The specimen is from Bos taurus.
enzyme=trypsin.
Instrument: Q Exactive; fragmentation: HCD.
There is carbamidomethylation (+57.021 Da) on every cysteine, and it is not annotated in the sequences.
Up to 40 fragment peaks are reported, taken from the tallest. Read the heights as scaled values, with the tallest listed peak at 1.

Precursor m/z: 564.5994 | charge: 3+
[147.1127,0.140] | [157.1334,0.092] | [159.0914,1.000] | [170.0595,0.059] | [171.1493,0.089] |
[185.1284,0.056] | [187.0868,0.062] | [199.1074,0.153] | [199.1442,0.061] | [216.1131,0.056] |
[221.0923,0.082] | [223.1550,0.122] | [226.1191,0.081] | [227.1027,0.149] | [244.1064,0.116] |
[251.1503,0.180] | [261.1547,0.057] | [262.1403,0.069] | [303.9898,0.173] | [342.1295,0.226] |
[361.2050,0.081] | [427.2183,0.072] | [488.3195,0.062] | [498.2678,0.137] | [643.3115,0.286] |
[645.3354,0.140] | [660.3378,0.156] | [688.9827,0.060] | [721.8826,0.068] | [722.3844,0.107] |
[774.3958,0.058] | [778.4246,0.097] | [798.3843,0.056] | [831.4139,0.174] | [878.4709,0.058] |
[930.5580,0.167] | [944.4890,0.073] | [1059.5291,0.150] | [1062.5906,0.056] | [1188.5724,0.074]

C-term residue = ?
Lysine, K.

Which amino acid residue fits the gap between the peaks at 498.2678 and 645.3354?
Taking the difference yields 147.0676, in agreement with phenylalanine (F), residue mass 147.0684.

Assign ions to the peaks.
147.1127 [y1+ +K], 262.1403 [y2+ +D], 361.2050 [y3+ +V], 498.2678 [y4+ +H], 645.3354 [y5+ +F], 831.4139 [y6+ +W], 944.4890 [y7+ +I], 1059.5291 [y8+ +D], 1188.5724 [y9+ +E], 643.3115 [y10++ +P], 221.0923 [b2+ +YG], 199.1074 [int. PE-CO], 216.1131 [int. GW-CO], 227.1027 [int. PE], 244.1064 [int. GW], 342.1295 [int. PED], 159.0914 [immonium W]

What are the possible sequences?
- YGWPEDIWFHVDK (confidence 99%)

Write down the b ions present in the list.
b2.

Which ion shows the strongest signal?
The peak at m/z 159.0914 is immonium W: the immonium ion of tryptophan.